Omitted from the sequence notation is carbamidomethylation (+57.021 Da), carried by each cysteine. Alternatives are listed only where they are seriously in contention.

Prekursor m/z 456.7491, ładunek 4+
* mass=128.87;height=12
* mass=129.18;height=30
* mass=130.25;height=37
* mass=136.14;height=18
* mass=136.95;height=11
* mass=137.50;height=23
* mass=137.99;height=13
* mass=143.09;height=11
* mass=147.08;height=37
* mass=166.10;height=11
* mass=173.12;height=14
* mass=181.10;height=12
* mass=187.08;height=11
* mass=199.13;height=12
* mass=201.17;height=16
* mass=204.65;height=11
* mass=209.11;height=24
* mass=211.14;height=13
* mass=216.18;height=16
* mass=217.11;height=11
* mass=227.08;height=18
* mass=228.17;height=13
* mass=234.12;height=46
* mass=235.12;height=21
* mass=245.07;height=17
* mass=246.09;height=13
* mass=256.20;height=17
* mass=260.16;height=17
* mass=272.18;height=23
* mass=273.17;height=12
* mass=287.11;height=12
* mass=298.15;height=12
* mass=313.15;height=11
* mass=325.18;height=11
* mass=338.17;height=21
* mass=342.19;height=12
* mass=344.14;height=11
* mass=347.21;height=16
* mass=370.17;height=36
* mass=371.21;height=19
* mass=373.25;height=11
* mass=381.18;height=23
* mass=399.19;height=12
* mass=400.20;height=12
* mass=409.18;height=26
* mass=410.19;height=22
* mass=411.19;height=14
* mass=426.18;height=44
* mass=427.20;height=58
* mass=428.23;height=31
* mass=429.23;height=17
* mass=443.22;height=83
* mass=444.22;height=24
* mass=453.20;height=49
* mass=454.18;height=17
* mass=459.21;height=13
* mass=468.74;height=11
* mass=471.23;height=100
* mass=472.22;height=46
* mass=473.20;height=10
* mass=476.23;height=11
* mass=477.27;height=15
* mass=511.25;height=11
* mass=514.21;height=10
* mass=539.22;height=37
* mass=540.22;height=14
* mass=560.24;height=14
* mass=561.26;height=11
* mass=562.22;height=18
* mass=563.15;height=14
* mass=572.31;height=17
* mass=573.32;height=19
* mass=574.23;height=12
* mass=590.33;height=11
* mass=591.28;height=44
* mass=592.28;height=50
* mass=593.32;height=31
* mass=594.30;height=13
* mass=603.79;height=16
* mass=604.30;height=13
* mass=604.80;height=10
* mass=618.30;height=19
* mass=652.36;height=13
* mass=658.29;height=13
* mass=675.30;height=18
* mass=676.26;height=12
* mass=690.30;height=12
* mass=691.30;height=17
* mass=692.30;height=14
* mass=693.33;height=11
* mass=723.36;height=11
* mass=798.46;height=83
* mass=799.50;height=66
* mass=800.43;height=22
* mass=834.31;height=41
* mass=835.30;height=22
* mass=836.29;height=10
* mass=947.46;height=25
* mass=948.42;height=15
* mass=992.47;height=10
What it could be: {"RVNTFAEAHPEAQIIK": 0.98}
Modified residues: none
Elemental formula: C81H130N24O24
Monoisotopic mass: 1822.9690 Da
Mass error: -0.9 ppm
Intensity explained: 22%
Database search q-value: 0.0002
From protein: LL-diaminopimelate aminotransferase (dapL, Q10ZC3)
Marked peaks:
  147.08 y1
  256.20 b2
  260.16 y2
  370.17 b3
  373.25 y3
  453.20 b4-H2O
  454.18 b4-H2O isotope
  471.23 b4
  562.22 b10 2+
  572.31 y5
  603.79 y11 2+
  618.30 b5
  798.46 y7
  834.31 y15 2+

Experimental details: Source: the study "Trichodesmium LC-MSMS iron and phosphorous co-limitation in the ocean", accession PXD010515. Sampled organism(s): Trichodesmium erythraeum IMS101. Conditions of this sample: strain: IMS101. For digestion, trypsin was used. Acquisition instrument: Orbitrap Fusion. Expect fragment mass errors of up to 0.5 m/z.